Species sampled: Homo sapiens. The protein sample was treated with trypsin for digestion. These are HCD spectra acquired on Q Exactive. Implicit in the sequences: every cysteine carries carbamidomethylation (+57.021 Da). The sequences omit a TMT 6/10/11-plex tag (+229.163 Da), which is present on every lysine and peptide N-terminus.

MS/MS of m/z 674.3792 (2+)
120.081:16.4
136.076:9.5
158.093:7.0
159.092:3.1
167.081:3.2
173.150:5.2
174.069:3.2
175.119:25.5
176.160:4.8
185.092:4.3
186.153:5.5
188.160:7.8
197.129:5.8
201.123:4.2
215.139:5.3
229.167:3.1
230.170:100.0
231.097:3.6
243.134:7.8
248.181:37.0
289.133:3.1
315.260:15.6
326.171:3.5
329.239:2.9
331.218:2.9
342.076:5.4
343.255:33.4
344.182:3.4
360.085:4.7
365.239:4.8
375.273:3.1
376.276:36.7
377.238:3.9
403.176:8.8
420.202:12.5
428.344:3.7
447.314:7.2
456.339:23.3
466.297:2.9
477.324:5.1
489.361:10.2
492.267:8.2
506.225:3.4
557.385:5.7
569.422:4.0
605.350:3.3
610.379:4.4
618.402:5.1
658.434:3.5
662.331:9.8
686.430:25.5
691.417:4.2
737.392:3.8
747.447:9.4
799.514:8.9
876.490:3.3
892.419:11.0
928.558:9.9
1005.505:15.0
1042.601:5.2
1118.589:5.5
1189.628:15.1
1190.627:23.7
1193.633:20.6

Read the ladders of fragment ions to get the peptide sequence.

The neutral mass calculated from the precursor m/z 674.3792 and charge 2+ is 1346.744 Da.

Stepping through the y ions from the C-terminus, beginning from water plus a proton (19.018):
y1 175.119: +156.101 = R
y3 420.202: +245.083 = possibly M + N
y5 662.331: +242.129 = possibly E + L/I
y7 892.419: +230.088 = possibly E + T
y8 1005.505: +113.086 = L/I
From: last y ion; to: whole peptide (MH+); difference: 342.25 = L/I with the terminal +229.16

The b ladder begins at 1.007 (a proton) and is read from the N-terminus:
b1 343.255: +342.248 = L/I with the terminal +229.16
b2 456.339: +113.084 = L/I
b3 557.385: +101.046 = T
b4 686.430: +129.045 = E
b5 799.514: +113.084 = L/I
b6 928.558: +129.044 = E
b7 1042.601: +114.043 = N
Whole peptide (MH+, less water) minus the last b ion: 287.14 = possibly M + R, or T + W

b 1042.601 plus y 175.119 differs from the neutral mass plus two protons by 131.04 = M

The peptide in the match is LITEIENMR, at 1346.743 Da by calculation. Caveat: nothing in these steps tells L from I.

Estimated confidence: near certain, 99%
Fragment matches: cleaved tag = 230.170 | b1 = 343.255 | b4 = 686.430 | y1 = 175.119 | b2 = 456.339 | a1 = 315.260 | y8 = 1005.505 | y3 = 420.202 | y7 = 892.419 | b6 = 928.558 | y5 = 662.331 | b5 = 799.514 | y3-NH3 = 403.176 | y1-NH3 = 158.093 | b3 = 557.385 | b7 = 1042.601 | a2 = 428.344 | a4 = 658.434 | ITE-H2O internal = 326.171 | ITE internal = 344.182 | y2-NH3 = 289.133